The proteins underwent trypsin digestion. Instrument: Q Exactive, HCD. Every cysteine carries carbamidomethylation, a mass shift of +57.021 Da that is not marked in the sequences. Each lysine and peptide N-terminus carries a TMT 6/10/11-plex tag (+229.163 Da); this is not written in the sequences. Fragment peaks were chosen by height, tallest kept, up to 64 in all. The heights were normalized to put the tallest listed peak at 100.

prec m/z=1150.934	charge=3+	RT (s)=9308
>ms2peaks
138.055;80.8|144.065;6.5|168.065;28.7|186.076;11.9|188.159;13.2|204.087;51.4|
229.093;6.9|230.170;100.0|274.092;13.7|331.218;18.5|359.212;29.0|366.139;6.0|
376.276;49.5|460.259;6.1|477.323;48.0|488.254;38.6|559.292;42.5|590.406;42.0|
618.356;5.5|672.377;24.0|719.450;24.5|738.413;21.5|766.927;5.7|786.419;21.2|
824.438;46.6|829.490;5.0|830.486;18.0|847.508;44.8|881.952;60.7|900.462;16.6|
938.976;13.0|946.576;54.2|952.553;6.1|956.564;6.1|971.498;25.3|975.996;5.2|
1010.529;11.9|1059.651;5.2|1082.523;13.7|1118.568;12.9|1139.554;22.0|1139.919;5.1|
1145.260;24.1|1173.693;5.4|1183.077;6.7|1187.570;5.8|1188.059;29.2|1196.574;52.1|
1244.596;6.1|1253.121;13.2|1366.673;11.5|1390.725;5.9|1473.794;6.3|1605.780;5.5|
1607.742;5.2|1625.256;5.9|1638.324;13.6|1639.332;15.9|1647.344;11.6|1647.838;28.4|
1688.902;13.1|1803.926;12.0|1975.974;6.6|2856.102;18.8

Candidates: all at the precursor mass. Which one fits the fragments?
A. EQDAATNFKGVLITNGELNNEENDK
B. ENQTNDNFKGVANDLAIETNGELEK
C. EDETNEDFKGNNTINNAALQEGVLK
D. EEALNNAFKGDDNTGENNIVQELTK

D, sequence EEALNNAFKGDDNTGENNIVQELTK.

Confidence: near certain
Interpreted peaks:
229.093: internal NN
230.170: intact tag
331.218: a1
359.212: b1
376.276: y1
460.259: a2
477.323: y2
488.254: b2
559.292: b3
590.406: y3
672.377: b4
719.450: y4
738.413: b9++
766.927: b10++
786.419: b5
824.438: b11++
829.490: y5-H2O
830.486: y5-NH3
847.508: y5
881.952: b12++
900.462: b6
938.976: b13++
946.576: y6
971.498: b7
1059.651: y7
1082.523: b16++
1118.568: b8
1139.554: b17++
1145.260: prec-NH3+++
1173.693: y8
1187.570: b18-H2O++
1188.059: b18-NH3++
1196.574: b18++
1244.596: b19-NH3++
1253.121: b19++
1366.673: b21++
1688.902: y13
1803.926: y14
1975.974: y16